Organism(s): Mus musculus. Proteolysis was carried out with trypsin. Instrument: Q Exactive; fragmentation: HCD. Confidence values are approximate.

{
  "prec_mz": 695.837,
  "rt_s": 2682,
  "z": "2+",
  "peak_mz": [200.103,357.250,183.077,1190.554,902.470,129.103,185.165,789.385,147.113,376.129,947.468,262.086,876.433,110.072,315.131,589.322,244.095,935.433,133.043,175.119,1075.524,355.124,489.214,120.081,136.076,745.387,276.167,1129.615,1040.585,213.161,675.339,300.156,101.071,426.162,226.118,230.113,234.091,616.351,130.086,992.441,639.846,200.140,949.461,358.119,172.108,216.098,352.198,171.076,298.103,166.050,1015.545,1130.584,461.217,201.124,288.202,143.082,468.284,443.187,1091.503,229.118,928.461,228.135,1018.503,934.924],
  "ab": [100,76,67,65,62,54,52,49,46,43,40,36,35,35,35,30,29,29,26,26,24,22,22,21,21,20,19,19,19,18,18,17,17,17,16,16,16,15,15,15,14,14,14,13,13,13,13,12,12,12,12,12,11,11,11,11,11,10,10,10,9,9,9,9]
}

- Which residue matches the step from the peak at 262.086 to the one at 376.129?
  It works out to 114.043, which fits asparagine (N) (residue mass 114.043).

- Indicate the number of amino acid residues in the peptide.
  Length: 12 residues.

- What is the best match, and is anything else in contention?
    C[+57.0215]TNILNSNGELR (90%)

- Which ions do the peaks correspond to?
  175.119 = y1; 288.202 = y2; 675.339 = y6; 789.385 = y7; 902.470 = y8; 262.086 = b2; 376.129 = b3; 489.214 = b4; 358.119 = b3-H2O; 133.043 = a1; 234.091 = a2; 461.217 = a4; 300.156 = int. GEL

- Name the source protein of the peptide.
  Calcium-transporting ATPase (Atp2b3, Q0VF55), residues 609 to 620.

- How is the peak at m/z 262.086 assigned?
  Peak m/z 262.086 -> b2: the first 2 residues (CT), charge 1+.

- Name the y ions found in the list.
  y1, y2, y6, y7 and y8.